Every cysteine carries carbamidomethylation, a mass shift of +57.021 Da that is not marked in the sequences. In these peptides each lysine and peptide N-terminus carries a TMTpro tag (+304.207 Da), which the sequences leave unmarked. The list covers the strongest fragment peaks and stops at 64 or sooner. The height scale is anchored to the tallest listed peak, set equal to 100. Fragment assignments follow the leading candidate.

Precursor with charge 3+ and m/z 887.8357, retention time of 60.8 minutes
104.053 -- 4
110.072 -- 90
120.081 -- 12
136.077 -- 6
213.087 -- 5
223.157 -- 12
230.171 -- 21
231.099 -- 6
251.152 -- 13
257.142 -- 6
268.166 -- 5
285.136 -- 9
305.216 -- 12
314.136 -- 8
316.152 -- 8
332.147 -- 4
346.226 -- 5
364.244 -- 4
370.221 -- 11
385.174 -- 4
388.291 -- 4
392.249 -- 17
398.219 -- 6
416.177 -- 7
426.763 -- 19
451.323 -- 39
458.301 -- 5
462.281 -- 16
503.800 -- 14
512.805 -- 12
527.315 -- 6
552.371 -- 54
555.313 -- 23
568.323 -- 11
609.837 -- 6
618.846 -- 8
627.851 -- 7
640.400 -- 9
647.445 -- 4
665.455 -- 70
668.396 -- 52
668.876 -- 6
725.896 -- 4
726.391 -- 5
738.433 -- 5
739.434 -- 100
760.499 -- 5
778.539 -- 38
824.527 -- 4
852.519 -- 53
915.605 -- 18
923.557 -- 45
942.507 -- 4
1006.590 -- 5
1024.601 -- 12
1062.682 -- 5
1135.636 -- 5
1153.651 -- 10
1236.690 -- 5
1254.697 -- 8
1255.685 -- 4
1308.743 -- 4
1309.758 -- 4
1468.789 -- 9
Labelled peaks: {"imm M": 104.053, "imm H": 110.072, "imm F": 120.081, "imm Y": 136.077, "internal TE-H2O": 213.087, "internal HL-CO": 223.157, "internal TE": 231.099, "internal HL": 251.152, "internal FH-CO": 257.142, "internal FH": 285.136, "cleaved tag": 305.216, "internal TET-H2O": 314.136, "internal TVD": 316.152, "internal TET": 332.147, "b1": 392.249, "internal FHL": 398.219, "internal MFH": 416.177, "y1": 451.323, "y5++": 458.301, "a2": 527.315, "y2": 552.371, "b2": 555.313, "a3": 640.400, "y3-H2O": 647.445, "y3": 665.455, "b3": 668.396, "b4": 739.434, "y4": 778.539, "a5": 824.527, "b5": 852.519, "y5": 915.605, "b6": 923.557, "b7-H2O": 1006.590, "b7": 1024.601, "y17++": 1135.636, "b8": 1153.651, "b9-H2O": 1236.690, "b9": 1254.697, "y8": 1308.743, "y8 13C": 1309.758, "b11": 1468.789}
Match: SYLALATETVDMFHLLTK (99%)
Mods: only the fixed ones
Mass error: +4.1 ppm
Matched intensity: 82%
Bonds covered: 16 of 17
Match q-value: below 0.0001
Residues whose order the peaks leave open: M12-F13

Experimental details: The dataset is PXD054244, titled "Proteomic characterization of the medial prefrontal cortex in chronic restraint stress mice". Species sampled: Mus musculus. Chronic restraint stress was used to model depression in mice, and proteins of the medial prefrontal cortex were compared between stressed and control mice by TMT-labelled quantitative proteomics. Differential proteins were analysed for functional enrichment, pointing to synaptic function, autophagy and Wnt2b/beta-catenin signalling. Conditions of this sample: material: medial prefrontal cortex. The proteins were cleaved with trypsin. The peptides were measured on Orbitrap Fusion Lumos.